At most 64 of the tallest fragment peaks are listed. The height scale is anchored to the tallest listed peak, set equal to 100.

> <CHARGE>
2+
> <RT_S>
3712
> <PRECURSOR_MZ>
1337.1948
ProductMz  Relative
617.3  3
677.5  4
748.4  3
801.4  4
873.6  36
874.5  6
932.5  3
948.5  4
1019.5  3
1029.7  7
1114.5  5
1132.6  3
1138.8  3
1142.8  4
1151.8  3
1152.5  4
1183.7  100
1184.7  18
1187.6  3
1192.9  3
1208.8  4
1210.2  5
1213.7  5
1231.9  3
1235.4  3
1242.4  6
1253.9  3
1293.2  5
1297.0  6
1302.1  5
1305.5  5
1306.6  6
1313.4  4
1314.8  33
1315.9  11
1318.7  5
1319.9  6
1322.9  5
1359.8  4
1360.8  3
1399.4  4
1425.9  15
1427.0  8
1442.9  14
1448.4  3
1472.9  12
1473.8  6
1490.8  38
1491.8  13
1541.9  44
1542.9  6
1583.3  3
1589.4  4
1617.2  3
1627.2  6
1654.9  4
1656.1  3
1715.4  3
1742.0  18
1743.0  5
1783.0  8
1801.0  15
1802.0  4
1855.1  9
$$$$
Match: ALN(deam)GM(ox)DSLLSIVQMPGGVPVATTSIGK (confidence 0.85)
Modifications: deamidation on N3 and oxidation on M5 | Molecular formula: C115H197N29O39S2 | Monoisotopic mass: 2672.3765 Da | Precursor mass error: -0.5 ppm | Intensity explained: 76% | Bond coverage: 10 of 26 | Stretches of unproven order: A1-L8, P15-G16, G17-V18, P19-V20, A21-K27
Explained peaks: 677.5 is y7 | 801.4 is b8-H2O | 873.6 is y9 | 874.5 is y9 M+1 | 932.5 is b9 | 1019.5 is b10 | 1029.7 is y11 | 1114.5 is b11-H2O | 1132.6 is b11 | 1183.7 is y13 | 1184.7 is y13 M+1 | 1213.7 is b12-H2O | 1314.8 is y14 | 1315.9 is y14 M+1 | 1359.8 is b13 | 1360.8 is b13 M+1 | 1425.9 is y15-NH3 | 1427.0 is y15-NH3 M+1 | 1442.9 is y15 | 1472.9 is b14-H2O | 1490.8 is b14 | 1491.8 is b14 M+1 | 1541.9 is y16 | 1542.9 is y16 M+1 | 1742.0 is y18 | 1743.0 is y18 M+1 | 1783.0 is b18-H2O | 1801.0 is b18 | 1802.0 is b18 M+1 | 1855.1 is y19

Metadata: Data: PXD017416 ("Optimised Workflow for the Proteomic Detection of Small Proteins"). The origin of the sample is Bacillus subtilis subsp. subtilis str. 168. Proteolysis was carried out with trypsin. Fragmentation = CID. Fragment m/z values are accurate only to about 0.5.